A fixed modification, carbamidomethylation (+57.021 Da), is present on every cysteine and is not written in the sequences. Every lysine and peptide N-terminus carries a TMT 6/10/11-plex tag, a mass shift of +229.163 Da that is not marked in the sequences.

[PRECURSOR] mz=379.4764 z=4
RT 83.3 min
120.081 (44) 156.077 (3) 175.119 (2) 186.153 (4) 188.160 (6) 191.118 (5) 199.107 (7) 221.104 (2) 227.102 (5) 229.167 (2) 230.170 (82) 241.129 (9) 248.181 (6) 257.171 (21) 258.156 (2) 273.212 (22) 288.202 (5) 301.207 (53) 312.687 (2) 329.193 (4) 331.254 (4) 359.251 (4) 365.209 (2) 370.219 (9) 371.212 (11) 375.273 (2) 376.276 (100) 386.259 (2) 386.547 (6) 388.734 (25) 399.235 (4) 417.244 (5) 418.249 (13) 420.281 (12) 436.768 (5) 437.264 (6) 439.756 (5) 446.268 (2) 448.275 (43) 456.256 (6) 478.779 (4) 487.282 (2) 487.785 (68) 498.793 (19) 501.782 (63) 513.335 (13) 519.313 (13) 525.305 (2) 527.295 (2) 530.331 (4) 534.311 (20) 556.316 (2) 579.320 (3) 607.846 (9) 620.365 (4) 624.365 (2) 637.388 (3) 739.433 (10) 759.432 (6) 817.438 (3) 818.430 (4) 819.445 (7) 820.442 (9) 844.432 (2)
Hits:
#1 AFATRPEHK [0.99]
Mods: only the fixed ones | Molecular formula: C63[13C]8H113N17[15N]2O17 | Theoretical neutral mass: 1513.8771 Da | Intensity explained: 73% | Source protein: Caspase-4 (CASP4, P49662) | Organism: Homo sapiens | Measured neutral mass: 1513.876 Da | Stretches of unproven order: none
Fragment matches: imm(F) (120.081), int. PE-CO (199.107), int. PE (227.102), tag ion (230.170), y2++ (257.171), int. TR (258.156), a1+ (273.212), b1+ (301.207), y3-H2O++ (312.687), int. ATR (329.193), y1-NH3+ (359.251), y4++ (370.219), y1+ (376.276), b5++ (388.734), a2+ (420.281), b6++ (437.264), y5-NH3++ (439.756), b2+ (448.275), y6++ (498.793), b7++ (501.782), y2+ (513.335), b3+ (519.313), y7-H2O++ (525.305), y7++ (534.311), y8++ (607.846), b4+ (620.365), y3-H2O+ (624.365), y4+ (739.433), b5-NH3+ (759.432)

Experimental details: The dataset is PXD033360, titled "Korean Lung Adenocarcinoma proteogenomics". Organism: Homo sapiens. Sample conditions: material: lung tissue; clinical group: never-smoker lung adenocarcinoma without EGFR or ALK alteration; extract: tryptic peptides, high-pH reversed-phase fraction, global proteome; fraction: 11. Protease: trypsin. Which instrument and fragmentation? Q Exactive and HCD.